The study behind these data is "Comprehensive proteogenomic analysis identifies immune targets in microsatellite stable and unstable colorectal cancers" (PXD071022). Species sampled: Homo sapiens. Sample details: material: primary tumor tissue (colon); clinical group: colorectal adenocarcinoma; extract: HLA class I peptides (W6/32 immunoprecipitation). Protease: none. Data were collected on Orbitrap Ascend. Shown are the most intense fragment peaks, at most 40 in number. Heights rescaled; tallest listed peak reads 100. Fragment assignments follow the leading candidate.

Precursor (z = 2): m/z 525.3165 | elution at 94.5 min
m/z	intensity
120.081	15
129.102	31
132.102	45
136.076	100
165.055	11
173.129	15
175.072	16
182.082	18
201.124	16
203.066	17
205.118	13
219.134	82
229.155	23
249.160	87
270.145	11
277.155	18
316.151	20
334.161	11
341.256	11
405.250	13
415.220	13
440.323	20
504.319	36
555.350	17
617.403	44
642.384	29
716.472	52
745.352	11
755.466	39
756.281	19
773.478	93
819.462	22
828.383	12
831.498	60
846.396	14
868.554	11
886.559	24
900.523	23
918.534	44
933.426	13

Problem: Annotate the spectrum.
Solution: y(1) +L = 132.102, y(2) +S = 219.134, y(3) +D = 334.161, y(7) = 773.478, y(8) +L = 886.559, b(2) +YL = 277.155, b(3) +K = 405.250, b(4) +V = 504.319, b(5) +L = 617.403, b(6) +V = 716.472, b(7) +D = 831.498, b(8) +S = 918.534, y(2)-H2O = 201.124, y(3)-H2O = 316.151, y(4)-H2O = 415.220, y(7)-H2O = 755.466, y(8)-H2O = 868.554, b(8)-H2O = 900.523, a(2) = 249.160, int(DS-CO) = 175.072, int(DS) = 203.066, int(LKV) = 341.256, int(KVLV) = 440.323, immonium Y = 136.076

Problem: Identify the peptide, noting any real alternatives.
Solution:
1. YLKVLVDSL	99%

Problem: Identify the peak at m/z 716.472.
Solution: m/z 716.472 corresponds to b(6), i.e. the first 6 residues (YLKVLV), charge 1+.